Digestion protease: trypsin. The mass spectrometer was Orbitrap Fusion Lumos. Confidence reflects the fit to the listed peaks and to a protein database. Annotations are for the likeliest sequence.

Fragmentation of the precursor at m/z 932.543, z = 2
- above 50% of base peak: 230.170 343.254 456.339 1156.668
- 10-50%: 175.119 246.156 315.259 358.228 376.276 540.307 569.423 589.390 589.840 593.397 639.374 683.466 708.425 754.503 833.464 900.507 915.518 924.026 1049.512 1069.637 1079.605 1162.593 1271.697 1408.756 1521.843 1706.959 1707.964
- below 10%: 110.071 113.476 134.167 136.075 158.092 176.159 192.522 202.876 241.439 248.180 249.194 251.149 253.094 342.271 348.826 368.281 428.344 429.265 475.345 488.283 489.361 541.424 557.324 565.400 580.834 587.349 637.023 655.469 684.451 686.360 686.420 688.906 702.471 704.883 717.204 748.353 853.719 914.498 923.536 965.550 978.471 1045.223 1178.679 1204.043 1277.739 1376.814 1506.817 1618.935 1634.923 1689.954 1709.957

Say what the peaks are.
y1 = 175.119; y2 = 246.156; y4 = 488.283; y5 = 587.349; y6 = 686.420; y10 = 1069.637; y11 = 1156.668; y12 = 1271.697; y13 = 1408.756; y13^2 = 704.883; y14 = 1521.843; b1 = 343.254; b2 = 456.339; b3 = 593.397; b4 = 708.425; b8 = 1079.605; b8^2 = 540.307; b9 = 1178.679; b9^2 = 589.840; b10 = 1277.739; b10^2 = 639.374; b11 = 1376.814; b11^2 = 688.906; b13 = 1618.935; y1-NH3 = 158.092; b9-H2O^2 = 580.834; a1 = 315.259; a2 = 428.344; a3 = 565.400; precursor-H2O^2 = 923.536; precursor-NH3^2 = 924.026; internal LH = 251.149; internal HD = 253.094; imm. H = 110.071; cleaved tag = 230.170

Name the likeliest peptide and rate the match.
* (+229.16)-LLHDSGLNVVVLEAR	99%